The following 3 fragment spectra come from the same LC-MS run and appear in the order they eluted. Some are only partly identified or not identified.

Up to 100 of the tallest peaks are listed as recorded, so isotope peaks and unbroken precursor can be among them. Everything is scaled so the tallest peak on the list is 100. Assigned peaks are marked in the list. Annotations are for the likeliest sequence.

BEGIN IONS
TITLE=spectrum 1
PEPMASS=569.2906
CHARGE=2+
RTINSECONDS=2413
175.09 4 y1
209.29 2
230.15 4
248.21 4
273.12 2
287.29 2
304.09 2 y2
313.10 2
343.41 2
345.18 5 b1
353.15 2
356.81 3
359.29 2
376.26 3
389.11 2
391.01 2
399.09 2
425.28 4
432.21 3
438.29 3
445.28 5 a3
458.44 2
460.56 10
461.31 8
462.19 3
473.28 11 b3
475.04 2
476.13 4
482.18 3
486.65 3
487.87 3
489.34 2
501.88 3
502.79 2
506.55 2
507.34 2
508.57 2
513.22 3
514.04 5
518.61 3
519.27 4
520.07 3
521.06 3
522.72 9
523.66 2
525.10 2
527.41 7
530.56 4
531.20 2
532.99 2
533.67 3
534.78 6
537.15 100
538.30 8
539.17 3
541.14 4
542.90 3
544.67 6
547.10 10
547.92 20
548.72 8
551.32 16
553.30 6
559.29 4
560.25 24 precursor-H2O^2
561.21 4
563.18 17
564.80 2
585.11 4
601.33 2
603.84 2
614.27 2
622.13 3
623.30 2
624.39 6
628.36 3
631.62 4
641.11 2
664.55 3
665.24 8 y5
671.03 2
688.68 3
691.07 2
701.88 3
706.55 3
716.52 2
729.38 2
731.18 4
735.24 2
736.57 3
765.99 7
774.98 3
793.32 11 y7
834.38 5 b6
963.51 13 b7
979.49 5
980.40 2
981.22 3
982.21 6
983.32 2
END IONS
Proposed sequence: [+229.1629]-DGAPTYER
Reliability: favoured

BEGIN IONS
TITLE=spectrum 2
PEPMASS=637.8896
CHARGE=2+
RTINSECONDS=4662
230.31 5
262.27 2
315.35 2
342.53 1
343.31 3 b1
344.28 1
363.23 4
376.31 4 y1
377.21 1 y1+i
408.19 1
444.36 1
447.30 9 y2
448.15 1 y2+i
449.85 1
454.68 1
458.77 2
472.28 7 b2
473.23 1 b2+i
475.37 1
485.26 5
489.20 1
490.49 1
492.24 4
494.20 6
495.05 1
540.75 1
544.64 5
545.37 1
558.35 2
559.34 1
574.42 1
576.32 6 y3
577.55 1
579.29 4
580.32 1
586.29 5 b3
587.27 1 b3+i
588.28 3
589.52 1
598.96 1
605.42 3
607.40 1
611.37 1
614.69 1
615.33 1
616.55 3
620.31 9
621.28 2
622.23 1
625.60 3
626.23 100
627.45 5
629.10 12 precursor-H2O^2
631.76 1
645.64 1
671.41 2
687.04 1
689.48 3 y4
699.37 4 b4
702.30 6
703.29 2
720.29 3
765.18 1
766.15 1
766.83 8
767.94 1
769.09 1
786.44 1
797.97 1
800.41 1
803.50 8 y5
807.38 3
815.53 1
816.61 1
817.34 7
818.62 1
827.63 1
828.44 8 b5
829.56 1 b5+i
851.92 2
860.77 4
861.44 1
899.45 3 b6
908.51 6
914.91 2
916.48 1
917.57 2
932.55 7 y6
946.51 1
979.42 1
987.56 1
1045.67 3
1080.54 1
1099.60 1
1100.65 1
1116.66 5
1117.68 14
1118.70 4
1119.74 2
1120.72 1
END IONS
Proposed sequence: [+229.1629]-LENIEAK[+229.1629]
Reliability: probable
Modifications: a TMT 6/10/11-plex tag on the N-terminus and a TMT 6/10/11-plex tag on K7
Backbone bonds with an ion: 6 of 6
Source protein: Meiosis-specific nuclear structural protein 1 (PAPYR_3544, A0ABQ8UR29)
Position in protein: 140-146

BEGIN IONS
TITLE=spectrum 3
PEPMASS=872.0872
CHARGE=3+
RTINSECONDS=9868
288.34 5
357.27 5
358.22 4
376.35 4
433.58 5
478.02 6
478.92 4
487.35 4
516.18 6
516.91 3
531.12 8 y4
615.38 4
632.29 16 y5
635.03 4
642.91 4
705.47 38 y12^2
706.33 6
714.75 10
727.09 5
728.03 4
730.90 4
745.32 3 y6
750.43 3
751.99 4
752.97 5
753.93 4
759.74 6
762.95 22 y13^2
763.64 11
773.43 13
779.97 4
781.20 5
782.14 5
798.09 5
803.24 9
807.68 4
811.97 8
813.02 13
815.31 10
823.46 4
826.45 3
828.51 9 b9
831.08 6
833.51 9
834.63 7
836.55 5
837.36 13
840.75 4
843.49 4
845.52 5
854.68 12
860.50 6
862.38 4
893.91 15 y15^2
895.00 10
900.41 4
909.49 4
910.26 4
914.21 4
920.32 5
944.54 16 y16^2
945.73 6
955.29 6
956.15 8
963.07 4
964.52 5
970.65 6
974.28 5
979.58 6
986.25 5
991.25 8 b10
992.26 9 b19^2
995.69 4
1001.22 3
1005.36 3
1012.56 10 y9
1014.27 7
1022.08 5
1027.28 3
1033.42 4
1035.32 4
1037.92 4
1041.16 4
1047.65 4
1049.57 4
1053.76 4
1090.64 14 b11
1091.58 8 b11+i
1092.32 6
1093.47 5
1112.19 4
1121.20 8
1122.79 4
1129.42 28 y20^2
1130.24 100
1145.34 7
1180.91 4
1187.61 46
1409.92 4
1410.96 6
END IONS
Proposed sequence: [+42.0106]-AGADPSDATYVDPNWGPLLTENLR
Reliability: secure
Modifications: acetylation on the N-terminus
Backbone bonds with an ion: 10 of 23
Source protein: MINDY deubiquitinase domain-containing protein (PAPYR_12603, A0ABQ8U632)
Position in protein: 2-25

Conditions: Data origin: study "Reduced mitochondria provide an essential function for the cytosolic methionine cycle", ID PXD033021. Species of origin: Paratrimastix pyriformis. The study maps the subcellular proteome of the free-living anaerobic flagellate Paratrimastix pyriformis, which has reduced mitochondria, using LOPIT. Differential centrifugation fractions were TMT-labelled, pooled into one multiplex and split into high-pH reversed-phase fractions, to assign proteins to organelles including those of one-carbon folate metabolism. Differential centrifugation fractions (9 pellets plus cytosol); SP3 trypsin digestion; TMT10plex labelling; pooled and high-pH reversed-phase fractionated into 8 fractions; nanoLC on 50 cm EASY-Spray column, Orbitrap Fusion SPS-MS3. Sample conditions: material: cells; tmt channels: differential centrifugation subcellular fractions (LOPIT). Enzymatic digestion was performed using trypsin. For these measurements the instrument was Orbitrap Fusion and fragmentation was done by CID. Low-resolution MS/MS; allow 0.5 m/z on fragment masses.